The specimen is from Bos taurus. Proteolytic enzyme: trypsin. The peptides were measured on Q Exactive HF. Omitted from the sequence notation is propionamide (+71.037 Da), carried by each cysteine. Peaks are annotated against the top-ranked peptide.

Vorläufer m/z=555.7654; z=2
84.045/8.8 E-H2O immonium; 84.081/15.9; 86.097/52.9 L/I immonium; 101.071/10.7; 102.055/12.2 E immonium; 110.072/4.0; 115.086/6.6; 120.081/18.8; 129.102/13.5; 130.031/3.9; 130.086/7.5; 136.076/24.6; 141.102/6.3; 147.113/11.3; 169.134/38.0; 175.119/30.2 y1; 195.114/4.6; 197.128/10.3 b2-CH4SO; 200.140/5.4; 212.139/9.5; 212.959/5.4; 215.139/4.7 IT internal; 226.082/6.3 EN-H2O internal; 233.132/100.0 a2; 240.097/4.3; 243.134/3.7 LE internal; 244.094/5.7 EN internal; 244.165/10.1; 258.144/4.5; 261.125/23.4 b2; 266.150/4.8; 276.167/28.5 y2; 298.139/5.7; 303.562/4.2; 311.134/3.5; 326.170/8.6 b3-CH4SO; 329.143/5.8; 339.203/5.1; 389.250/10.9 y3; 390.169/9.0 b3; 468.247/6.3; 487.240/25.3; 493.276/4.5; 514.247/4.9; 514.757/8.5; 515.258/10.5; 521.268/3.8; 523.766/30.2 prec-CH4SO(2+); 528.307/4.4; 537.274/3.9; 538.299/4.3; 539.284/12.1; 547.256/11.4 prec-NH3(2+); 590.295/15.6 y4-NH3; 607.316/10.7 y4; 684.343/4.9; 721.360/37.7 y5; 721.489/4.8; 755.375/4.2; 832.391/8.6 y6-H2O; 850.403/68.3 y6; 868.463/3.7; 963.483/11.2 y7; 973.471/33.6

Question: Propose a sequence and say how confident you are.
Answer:
- M[Oxidation]LENW[Dioxidation]ITR [90%]

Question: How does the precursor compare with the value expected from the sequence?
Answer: Error in ppm: -1.2 (calculated m/z 555.7660).

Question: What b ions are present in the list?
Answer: b2 and b3.

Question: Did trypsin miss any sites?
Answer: No, none.